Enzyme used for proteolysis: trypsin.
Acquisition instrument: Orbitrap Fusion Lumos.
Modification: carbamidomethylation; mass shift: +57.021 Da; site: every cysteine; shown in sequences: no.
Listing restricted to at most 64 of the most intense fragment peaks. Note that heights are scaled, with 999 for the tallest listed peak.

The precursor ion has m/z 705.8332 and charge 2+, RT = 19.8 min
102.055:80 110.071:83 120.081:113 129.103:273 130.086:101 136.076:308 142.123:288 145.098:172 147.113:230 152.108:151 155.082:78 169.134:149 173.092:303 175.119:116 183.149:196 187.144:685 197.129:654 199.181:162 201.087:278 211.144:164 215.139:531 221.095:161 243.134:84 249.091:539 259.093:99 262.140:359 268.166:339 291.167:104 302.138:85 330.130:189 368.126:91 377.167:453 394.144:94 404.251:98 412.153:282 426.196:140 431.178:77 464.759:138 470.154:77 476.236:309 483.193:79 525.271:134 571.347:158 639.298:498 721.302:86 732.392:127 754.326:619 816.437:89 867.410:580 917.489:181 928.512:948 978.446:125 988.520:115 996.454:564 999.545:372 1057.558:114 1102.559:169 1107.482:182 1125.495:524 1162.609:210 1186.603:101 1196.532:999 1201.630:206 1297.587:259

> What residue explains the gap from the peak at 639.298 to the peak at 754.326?
The residue mass of aspartate (D) is 115.027, which matches the gap of 115.028.

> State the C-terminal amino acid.
Lysine, i.e. K.

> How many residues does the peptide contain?
12 residues.

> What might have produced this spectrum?
LTAEELDYVDDK - confident

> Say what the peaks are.
147.113 is y1+; 262.140 is y2+; 377.167 is y3+; 476.236 is y4+; 639.298 is y5+; 754.326 is y6+; 867.410 is y7+; 996.454 is y8+; 1125.495 is y9+; 1196.532 is y10+; 1297.587 is y11+; 215.139 is b2+; 129.103 is y1-H2O+; 130.086 is y1-NH3+; 978.446 is y8-H2O+; 1107.482 is y9-H2O+; 197.129 is b2-H2O+; 268.166 is b3-H2O+; 187.144 is a2+; 145.098 is int TA-CO; 155.082 is int TA-H2O; 173.092 is int TA; 201.087 is int AE; 243.134 is int EL; 259.093 is int EE; 330.130 is int AEE; 431.178 is int TAEE; 102.055 is immonium E; 136.076 is immonium Y

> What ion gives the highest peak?
The ion y10+ accounts for m/z 1196.532: the last 10 residues (AEELDYVDDK), charge 1+.

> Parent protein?
Membrane fusion protein (MFP) family protein (VC_A1080, Q9KKM3), residues 27 to 38.

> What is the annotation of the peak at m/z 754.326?
m/z 754.326 is y6+: the last 6 residues (DYVDDK), charge 1+.